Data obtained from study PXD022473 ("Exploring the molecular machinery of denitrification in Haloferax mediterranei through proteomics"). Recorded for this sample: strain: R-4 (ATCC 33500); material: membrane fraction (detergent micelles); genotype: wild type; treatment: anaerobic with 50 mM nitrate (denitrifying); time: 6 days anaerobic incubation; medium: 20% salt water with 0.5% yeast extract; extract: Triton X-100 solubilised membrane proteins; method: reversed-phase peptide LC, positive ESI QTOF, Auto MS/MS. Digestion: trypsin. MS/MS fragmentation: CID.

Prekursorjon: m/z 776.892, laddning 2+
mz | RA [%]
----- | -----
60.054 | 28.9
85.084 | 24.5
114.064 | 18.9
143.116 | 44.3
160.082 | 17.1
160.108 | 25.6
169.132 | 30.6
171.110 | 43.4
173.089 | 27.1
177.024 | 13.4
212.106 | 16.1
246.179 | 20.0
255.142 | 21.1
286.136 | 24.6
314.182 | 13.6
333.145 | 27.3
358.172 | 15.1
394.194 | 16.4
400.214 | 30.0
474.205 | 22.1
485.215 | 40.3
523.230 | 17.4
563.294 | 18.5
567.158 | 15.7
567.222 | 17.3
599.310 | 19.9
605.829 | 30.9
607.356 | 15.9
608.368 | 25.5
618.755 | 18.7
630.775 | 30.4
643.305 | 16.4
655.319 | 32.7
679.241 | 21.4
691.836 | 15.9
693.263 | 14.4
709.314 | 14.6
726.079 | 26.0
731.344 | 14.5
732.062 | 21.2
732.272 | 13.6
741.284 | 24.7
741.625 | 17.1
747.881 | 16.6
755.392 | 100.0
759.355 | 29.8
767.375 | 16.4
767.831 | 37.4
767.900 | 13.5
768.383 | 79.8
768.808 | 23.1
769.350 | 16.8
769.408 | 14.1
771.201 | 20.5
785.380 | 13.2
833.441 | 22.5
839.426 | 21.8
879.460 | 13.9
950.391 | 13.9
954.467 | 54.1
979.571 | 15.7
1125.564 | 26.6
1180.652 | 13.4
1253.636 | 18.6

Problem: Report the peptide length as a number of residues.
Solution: 14 amino acid residues.

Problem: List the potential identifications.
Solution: AVEGAK(carb)GELGIYM(ox)R
Match confidence: 0.90

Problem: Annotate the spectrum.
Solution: 485.215 = y3; 655.319 = y5; 954.467 = y8; 1125.564 = y9; 1253.636 = y11; 691.836 = y12++; 171.110 = b2; 599.310 = b6; 785.380 = b8; 833.441 = y7-CH4SO; 143.116 = a2; 768.383 = precursor-NH3++; 286.136 = int. VEG; 358.172 = int. K(carb)GE